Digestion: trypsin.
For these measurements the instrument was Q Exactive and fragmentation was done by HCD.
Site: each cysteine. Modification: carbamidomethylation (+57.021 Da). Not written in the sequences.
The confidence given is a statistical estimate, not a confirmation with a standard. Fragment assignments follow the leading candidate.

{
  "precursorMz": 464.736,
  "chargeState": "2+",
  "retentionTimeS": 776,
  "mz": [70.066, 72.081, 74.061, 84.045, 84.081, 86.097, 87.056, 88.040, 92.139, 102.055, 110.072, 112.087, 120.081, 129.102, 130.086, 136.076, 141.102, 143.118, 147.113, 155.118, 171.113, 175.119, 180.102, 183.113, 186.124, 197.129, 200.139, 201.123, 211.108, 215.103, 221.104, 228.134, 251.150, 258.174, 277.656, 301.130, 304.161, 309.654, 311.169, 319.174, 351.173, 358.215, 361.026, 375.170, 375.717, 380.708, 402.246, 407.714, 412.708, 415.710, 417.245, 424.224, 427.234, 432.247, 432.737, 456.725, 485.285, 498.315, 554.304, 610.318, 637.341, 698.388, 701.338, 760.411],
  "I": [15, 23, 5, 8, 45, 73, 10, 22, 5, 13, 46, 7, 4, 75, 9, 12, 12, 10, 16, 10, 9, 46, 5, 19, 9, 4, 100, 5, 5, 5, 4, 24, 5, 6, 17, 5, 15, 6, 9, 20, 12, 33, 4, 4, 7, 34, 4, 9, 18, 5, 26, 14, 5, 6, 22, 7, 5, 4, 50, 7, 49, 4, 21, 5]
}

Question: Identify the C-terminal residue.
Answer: Arginine (R).

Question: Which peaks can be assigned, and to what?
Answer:
y1 +R 175.119
y2 +E 304.161
y3 +I 417.245
y4 +H 554.304
y4++ 277.656
y5 +M[Oxidation] 701.338
y5++ 351.173
y6++ +L 407.714
b2 +NL 228.134
b3 +M[Oxidation] 375.170
y5-CH4SO 637.341
y5-CH4SO++ 319.174
y6-CH4SO++ 375.717
b2-NH3 211.108
b3-CH4SO 311.169
a1 87.056
a2 200.139
parent-CH4SO++ 432.737
internal HI 251.150
E-H2O immonium 84.045
L/I immonium 86.097
E immonium 102.055
H immonium 110.072
R-NH3 immonium 112.087

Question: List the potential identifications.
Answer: NLM[Oxidation]HIER
Estimated confidence: good, 90%
Close rivals: none in contention

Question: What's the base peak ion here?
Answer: Ion a2 is the peak at m/z 200.139: the first 2 residues (NL), charge 1+, minus CO.